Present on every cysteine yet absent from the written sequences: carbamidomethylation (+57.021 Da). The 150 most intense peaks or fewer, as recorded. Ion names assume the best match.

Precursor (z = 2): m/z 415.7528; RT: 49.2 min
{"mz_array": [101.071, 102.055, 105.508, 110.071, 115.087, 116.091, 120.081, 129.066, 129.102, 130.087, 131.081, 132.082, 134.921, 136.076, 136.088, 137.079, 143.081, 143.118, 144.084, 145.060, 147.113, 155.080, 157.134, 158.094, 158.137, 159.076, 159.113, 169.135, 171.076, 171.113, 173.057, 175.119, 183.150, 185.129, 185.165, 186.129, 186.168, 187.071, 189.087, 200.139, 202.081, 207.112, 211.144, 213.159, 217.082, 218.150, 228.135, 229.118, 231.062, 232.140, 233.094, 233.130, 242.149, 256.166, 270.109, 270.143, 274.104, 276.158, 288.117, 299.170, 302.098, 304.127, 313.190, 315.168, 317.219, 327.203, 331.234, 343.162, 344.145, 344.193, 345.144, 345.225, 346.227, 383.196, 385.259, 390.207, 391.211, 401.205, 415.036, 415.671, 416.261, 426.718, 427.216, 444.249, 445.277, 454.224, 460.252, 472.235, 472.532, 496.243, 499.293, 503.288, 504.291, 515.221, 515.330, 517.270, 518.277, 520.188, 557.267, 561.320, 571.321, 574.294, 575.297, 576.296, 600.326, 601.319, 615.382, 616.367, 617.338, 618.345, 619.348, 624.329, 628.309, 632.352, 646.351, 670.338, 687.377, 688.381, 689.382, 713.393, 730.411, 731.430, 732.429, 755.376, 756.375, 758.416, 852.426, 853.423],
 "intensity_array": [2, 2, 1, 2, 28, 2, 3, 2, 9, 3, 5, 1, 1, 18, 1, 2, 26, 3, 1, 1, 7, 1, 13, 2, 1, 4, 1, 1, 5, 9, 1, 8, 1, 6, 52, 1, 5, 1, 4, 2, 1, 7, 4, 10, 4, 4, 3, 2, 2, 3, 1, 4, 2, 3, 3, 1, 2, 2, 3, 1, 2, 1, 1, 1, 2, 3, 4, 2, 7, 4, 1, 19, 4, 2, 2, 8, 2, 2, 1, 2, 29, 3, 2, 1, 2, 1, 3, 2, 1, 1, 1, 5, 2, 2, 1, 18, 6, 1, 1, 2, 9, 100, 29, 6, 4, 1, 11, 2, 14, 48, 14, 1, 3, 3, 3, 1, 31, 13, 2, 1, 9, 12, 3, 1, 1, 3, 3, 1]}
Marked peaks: y(1) (147.11); y(2) (218.15); y(3) (331.23); y(5) (561.32); y(6) (618.35); y(7) (731.43); b(2) (213.16); y(1)-H2O (129.10); y(1)-NH3 (130.09); y(2)-H2O (200.14); y(6)-NH3 (601.32); a(2) (185.17); int(GTE-H2O) (270.11); int(GTE) (288.12); int(IGTE) (401.21); E immonium (102.06); a(2) iso1 (186.17); y(6) iso1 (619.35); y(7) iso1 (732.43)
Ranked matches:
* VIGTELAK, 0.98
Formula: C37H67N9O12 | Mass error: +0.2 ppm | Explained intensity: 24% | Bonds covered: 6 of 7
Probable co-eluting peptide: AALGGDLGR, 2+, precursor 415.23. Ions: b(2) (143.08); y(1) (175.12); y(2) (232.14); b(3) (256.17); y(3) (345.23); y(4) (460.25); y(5) (517.27); y(6) (574.29); y(7) (687.38); y(8) (758.42)

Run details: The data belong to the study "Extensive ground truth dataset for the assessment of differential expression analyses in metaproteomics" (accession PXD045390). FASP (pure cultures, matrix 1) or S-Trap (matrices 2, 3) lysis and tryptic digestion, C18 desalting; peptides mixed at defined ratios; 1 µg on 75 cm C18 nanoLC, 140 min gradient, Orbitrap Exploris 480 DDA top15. Cleavage enzyme: trypsin. Precursors were fragmented using HCD; instrument: Orbitrap Exploris 480.